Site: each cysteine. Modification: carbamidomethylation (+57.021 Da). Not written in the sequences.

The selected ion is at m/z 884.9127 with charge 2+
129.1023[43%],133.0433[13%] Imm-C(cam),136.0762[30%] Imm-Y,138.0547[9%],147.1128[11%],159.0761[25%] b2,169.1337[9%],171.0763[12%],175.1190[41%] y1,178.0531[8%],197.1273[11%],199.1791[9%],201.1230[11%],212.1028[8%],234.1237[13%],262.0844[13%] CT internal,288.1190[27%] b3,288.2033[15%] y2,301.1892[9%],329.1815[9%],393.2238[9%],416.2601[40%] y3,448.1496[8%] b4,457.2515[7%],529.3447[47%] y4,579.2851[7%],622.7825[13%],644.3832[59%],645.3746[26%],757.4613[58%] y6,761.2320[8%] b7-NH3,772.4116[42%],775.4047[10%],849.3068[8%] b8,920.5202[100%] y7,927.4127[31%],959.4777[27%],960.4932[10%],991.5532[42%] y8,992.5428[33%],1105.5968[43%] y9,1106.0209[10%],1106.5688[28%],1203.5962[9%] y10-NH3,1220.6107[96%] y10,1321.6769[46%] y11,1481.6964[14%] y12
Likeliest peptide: TGECTDNAYIDIQLR
Assignment confidence: 99%
Monoisotopic mass: 1767.8098 Da; Backbone bonds with an ion: 12 of 14; Protein match: Kininogen-1 (KNG1, P01042); Species: Homo sapiens; Specificity: one end was not made by the enzyme; Residues the ladder does not order: T1-G2, I10-D11

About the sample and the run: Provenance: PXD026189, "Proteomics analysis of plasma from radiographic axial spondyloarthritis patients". Organism: Homo sapiens. Conditions of this sample: material: depleted plasma; treatment: adalimumab; clinical group: axial spondyloarthritis, responder. The proteins underwent trypsin digestion. Acquisition was done on Q Exactive HF.